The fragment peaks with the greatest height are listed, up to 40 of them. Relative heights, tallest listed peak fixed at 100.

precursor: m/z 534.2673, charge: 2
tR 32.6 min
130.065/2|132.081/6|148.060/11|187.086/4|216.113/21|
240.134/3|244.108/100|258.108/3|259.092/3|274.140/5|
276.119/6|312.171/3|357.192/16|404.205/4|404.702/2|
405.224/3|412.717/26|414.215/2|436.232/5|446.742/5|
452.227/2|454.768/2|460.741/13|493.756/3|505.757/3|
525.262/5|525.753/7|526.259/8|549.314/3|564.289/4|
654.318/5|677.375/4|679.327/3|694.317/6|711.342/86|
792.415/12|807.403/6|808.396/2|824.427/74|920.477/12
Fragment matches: y1 = 148.060, y2 = 276.119, y4 = 526.259, y5 = 654.318, y6 = 711.342, y7 = 824.427, y7^2 = 412.717, y8^2 = 505.757, b2 = 244.108, b3 = 357.192, b4 = 414.215, b6 = 679.327, b7 = 792.415, b8 = 920.477, b8^2 = 460.741, y2-H2O = 258.108, y2-NH3 = 259.092, y6-NH3 = 694.317, y7-NH3 = 807.403, y7-NH3^2 = 404.205, b8-NH3^2 = 452.227, a2 = 216.113, parent-H2O^2 = 525.262, parent-NH3^2 = 525.753, internal IGQH = 436.232
Best match: GWIGQHIQE
Est. probability: 99%
Calculated monoisotopic mass: 1066.5196 Da; Mass error: +0.4 ppm; Bonds covered: 8 of 8; Measured neutral mass: 1066.520 Da; Stretches of unproven order: none

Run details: Acquired with HCD fragmentation. Origin: chemical peptide synthesis.